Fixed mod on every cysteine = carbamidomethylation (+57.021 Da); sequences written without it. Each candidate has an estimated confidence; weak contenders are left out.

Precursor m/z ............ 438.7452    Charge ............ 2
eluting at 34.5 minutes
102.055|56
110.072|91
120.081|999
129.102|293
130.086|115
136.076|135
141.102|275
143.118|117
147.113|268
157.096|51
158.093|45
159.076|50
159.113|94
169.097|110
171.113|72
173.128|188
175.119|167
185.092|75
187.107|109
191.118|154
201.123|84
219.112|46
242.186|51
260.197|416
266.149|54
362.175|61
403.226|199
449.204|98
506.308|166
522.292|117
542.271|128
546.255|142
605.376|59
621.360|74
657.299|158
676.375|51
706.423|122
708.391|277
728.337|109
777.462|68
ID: APSVFDIK 0.99
Modified residues: none; Elemental formula: C41H65N9O12; Matched intensity: 63%; Stretches of unproven order: F5-D6
Fragment ions:
102.055|56 <unknown>
110.072|91 <unknown>
120.081|999 <imm. F>
129.102|293 <y1-H2O>
130.086|115 <y1-NH3>
136.076|135 <unknown>
141.102|275 <a2>
143.118|117 <unknown>
147.113|268 <y1>
157.096|51 <internal PS-CO>
158.093|45 <unknown>
159.076|50 <unknown>
159.113|94 <internal SV-CO>
169.097|110 <b2>
171.113|72 <unknown>
173.128|188 <unknown>
175.119|167 <unknown>
185.092|75 <internal PS>
187.107|109 <internal SV>
191.118|154 <unknown>
201.123|84 <unknown>
219.112|46 <unknown>
242.186|51 <y2-H2O>
260.197|416 <y2>
266.149|54 <unknown>
362.175|61 <unknown>
403.226|199 <y7^2+>
449.204|98 <internal SVFD>
506.308|166 <unknown>
522.292|117 <y4>
542.271|128 <unknown>
546.255|142 <internal PSVFD>
605.376|59 <unknown>
621.360|74 <y5>
657.299|158 <unknown>
676.375|51 <unknown>
706.423|122 <unknown>
708.391|277 <y6>
728.337|109 <unknown>
777.462|68 <unknown>

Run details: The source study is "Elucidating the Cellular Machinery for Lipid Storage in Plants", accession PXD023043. Sample organism: Nicotiana benthamiana. The sample: material: leaf GFP affinity capture eluate; extract: GFP-Trap pull-down, in-gel trypsin digest. Digested with trypsin. Data were collected on Q Exactive.